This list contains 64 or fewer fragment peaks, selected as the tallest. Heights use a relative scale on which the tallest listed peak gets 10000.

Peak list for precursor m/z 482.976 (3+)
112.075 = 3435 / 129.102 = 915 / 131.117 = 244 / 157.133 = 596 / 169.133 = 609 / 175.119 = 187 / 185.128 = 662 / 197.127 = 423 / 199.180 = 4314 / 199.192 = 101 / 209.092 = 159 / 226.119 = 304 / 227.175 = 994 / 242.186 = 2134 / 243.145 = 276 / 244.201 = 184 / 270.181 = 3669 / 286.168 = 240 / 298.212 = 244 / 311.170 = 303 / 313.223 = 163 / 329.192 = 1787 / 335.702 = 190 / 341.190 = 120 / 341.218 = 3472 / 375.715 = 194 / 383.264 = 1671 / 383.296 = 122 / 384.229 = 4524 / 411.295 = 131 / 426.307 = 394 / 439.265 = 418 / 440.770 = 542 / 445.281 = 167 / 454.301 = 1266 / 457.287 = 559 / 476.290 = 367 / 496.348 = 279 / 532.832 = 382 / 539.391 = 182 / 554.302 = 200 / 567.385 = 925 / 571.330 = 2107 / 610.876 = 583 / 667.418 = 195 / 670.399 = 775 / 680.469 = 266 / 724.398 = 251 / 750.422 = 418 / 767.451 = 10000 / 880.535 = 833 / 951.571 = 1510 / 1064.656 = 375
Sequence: IIK[Formyl]LAIPVNKPGR (highly likely)
Mods: formylation on K3
Calculated mass: 1445.9082 Da
Observed mass: 1445.906 Da
Fragment matches: {"internal LA-CO": 157.13, "internal PV-CO": 169.13, "y1": 175.12, "internal LA": 185.13, "internal PV": 197.13, "a2": 199.18, "b2": 227.18, "internal IK[Formyl]-CO": 242.19, "internal NK": 243.15, "internal IK[Formyl]": 270.18, "y5^2+": 286.17, "internal LAI": 298.21, "internal PVN": 311.17, "y3": 329.19, "y6^2+": 335.70, "internal K[Formyl]LA": 341.22, "y7-NH3^2+": 375.72, "b3": 383.26, "y7^2+": 384.23, "internal PVNK": 439.27, "y8^2+": 440.77, "y12^3+": 445.28, "internal IK[Formyl]LA": 454.30, "y4": 457.29, "y9^2+": 476.29, "b4": 496.35, "y10^2+": 532.83, "a5": 539.39, "y5-NH3": 554.30, "b5": 567.39, "y5": 571.33, "y11^2+": 610.88, "y12^2+": 667.42, "y6": 670.40, "b6": 680.47, "y7-NH3": 750.42, "y7": 767.45, "y8": 880.54, "y9": 951.57, "y10": 1064.66}

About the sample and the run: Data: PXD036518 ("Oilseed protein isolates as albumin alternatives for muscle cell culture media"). Sample details: organism: Glycine max; material: soybean protein isolate; extract: alkaline extraction, acid precipitation, soluble at pH 7.2, ultrafiltration 3 kDa. The protease here was trypsin. The fragmentation method was HCD, and the measurements were made on Orbitrap Exploris 480.